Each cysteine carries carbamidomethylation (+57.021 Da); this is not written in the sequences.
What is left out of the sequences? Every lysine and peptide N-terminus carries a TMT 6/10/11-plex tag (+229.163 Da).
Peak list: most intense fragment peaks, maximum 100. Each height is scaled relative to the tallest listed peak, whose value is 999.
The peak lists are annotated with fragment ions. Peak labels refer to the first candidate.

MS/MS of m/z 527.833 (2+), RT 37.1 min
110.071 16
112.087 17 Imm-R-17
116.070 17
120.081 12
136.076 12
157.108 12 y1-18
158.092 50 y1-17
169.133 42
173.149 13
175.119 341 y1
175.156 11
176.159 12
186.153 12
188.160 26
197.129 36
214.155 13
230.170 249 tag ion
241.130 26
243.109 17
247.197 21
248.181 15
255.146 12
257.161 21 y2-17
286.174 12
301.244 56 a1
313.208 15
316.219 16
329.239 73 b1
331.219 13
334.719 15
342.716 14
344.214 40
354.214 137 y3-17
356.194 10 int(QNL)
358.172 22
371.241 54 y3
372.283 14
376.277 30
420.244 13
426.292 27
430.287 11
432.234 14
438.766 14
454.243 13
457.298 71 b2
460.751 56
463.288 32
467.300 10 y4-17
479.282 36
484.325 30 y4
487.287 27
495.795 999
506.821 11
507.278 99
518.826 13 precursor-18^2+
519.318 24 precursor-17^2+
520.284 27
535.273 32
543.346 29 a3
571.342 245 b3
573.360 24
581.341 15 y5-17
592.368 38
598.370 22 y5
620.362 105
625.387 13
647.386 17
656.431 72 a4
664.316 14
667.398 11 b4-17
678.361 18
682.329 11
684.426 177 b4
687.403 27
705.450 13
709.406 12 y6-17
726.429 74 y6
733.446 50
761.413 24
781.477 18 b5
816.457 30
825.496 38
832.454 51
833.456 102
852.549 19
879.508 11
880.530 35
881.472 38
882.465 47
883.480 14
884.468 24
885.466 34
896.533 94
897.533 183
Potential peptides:
* VQNLPVR: confident
Formula: C44[13C]4H84N13[15N]O12
Bonds covered: 6 of 6
Measured neutral mass: 1053.651 Da

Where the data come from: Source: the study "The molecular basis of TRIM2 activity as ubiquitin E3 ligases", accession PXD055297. Species in the dataset: Homo sapiens and Mus musculus. The sample: method: TMT isobaric labelling, high pH reversed-phase fractionation, nanoLC-MS/MS DDA; fraction: fraction 11. Proteolysis: trypsin. The data were collected using HCD fragmentation.